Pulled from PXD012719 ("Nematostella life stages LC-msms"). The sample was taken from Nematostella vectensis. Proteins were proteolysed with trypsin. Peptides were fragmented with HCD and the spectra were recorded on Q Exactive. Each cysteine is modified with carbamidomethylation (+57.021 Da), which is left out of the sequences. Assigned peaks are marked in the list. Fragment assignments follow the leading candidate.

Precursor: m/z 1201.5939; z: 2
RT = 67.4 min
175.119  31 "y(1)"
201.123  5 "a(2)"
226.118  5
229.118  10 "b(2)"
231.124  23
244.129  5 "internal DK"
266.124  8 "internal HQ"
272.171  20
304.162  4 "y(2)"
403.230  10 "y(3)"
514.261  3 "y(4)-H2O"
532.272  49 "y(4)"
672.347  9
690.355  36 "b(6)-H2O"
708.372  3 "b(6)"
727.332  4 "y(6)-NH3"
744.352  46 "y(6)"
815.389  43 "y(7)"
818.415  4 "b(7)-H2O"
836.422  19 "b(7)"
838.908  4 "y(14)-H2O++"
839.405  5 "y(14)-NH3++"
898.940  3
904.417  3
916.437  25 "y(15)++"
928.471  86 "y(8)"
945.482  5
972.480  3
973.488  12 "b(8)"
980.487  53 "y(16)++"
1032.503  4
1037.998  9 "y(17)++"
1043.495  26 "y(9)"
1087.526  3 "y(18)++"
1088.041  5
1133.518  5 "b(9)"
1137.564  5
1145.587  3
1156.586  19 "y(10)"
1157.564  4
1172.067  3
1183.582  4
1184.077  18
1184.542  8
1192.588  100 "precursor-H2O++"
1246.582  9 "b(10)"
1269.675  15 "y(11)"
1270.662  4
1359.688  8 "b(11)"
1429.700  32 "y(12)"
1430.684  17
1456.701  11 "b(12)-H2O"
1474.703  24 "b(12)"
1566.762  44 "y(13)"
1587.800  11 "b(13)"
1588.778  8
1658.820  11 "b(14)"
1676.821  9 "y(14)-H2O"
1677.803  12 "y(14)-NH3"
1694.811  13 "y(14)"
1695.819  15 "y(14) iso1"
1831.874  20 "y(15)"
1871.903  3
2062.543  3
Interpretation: EVVDKHQHCLLDIAPDEVER
Confidence: 0.99
Elemental formula: C102H164N30O35S
Matched intensity: 84%
Bond coverage: 17 of 19
Neutral mass: 2401.173 Da
Residues whose order the peaks leave open: E1-V2, P15-D16